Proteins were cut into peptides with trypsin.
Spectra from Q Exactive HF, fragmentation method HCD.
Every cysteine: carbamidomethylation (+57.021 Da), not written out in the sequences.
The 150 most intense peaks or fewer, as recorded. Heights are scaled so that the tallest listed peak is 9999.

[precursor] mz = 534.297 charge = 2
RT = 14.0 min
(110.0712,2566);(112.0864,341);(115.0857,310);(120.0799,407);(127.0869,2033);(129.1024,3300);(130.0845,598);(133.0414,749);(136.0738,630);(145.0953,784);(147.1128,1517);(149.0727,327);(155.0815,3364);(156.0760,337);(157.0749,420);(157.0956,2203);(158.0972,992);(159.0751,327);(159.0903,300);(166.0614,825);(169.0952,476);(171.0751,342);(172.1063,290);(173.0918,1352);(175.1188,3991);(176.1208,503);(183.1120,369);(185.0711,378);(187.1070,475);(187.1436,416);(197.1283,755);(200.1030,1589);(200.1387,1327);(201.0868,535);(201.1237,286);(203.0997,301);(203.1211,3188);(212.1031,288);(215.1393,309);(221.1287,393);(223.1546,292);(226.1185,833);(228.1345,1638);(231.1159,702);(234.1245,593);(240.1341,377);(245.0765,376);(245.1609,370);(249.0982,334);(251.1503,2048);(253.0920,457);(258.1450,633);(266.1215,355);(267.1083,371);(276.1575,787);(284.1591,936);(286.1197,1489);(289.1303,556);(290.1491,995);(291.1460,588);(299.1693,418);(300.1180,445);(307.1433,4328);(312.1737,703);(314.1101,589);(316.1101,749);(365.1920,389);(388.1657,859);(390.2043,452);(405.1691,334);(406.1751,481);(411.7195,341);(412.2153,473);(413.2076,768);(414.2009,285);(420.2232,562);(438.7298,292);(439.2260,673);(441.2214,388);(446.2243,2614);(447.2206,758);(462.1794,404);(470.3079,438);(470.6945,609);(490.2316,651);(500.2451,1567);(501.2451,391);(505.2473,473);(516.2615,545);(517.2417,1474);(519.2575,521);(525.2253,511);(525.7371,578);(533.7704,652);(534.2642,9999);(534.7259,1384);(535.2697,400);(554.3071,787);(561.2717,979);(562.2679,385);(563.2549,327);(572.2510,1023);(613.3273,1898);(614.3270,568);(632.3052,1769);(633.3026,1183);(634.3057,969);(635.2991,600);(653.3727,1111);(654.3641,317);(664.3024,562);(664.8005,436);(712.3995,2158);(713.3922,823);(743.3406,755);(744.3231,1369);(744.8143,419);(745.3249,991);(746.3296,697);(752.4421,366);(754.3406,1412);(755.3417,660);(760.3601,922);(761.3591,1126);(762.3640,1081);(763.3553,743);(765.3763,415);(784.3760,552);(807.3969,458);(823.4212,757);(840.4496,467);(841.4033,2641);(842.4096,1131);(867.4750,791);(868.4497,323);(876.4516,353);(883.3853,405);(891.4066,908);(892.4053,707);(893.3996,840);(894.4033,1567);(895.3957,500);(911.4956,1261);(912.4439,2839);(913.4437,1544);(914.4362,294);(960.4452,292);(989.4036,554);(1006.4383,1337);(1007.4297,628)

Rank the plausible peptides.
{"GVAQVISHEK": 0.99}

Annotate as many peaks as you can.
a2 129.1024, Imm-H 110.0712, b2 157.0956, y6 712.3995, y5 613.3273, b3 228.1345, y4 500.2451, y1 147.1128, a3 200.1387, y8 911.4956, y2 276.1575, y3 413.2076, y7-NH3 823.4212, y2-H2O 258.1450, y1-NH3 130.0845, y5 M+1 614.3270, y7-NH3++ 412.2153, y7 840.4496, int VAQ 299.1693, y4 M+1 501.2451, y7-H2O++ 411.7195

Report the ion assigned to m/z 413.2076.
m/z 413.2076 = y3; the last 3 residues (HEK), charge 1+.